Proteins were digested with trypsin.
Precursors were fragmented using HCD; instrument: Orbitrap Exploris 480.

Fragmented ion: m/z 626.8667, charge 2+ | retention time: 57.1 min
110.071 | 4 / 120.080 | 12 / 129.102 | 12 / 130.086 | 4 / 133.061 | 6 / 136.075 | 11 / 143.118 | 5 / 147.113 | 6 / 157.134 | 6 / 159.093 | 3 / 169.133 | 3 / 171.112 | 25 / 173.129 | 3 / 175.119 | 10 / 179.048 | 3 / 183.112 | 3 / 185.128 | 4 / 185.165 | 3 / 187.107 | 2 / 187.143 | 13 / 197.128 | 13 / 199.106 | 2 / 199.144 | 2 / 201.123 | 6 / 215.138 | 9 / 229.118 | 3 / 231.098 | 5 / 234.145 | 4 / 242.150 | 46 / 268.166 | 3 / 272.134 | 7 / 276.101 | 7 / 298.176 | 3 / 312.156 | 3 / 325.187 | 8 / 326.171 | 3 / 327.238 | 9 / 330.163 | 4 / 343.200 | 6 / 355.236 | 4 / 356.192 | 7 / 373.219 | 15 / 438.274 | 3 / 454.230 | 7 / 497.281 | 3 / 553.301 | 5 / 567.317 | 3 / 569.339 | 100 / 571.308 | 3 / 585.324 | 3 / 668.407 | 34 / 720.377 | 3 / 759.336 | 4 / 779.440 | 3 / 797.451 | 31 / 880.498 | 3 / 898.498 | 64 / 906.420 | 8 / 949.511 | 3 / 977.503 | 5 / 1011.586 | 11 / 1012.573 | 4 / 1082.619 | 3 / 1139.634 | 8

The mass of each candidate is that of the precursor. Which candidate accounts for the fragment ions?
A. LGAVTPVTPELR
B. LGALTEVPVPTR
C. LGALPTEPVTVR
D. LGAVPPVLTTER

The answer is LGALTEVPVPTR, option B. The counts of b and y ions that match are 6 for A, 13 for B, 9 for C and 7 for D.

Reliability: 99%
What each peak is: 143.118: a2 | 157.134: AL-CO internal | 169.133: VP-CO internal | 171.112: b2 | 175.119: y1 | 185.128: AL internal | 187.143: LT-CO internal | 197.128: VP internal | 199.106: PT internal | 201.123: EV-CO internal | 215.138: LT internal | 229.118: EV internal | 231.098: TE internal | 242.150: b3 | 298.176: VPT internal | 312.156: TEV-H2O internal | 326.171: EVP internal | 327.238: a4 | 330.163: TEV internal | 355.236: b4 | 356.192: y3-NH3 | 373.219: y3 | 438.274: b5-H2O | 567.317: b6-H2O | 569.339: y5 | 585.324: b6 | 668.407: y6 | 779.440: y7-H2O | 797.451: y7 | 898.498: y8 | 1011.586: y9 | 1082.619: y10 | 1139.634: y11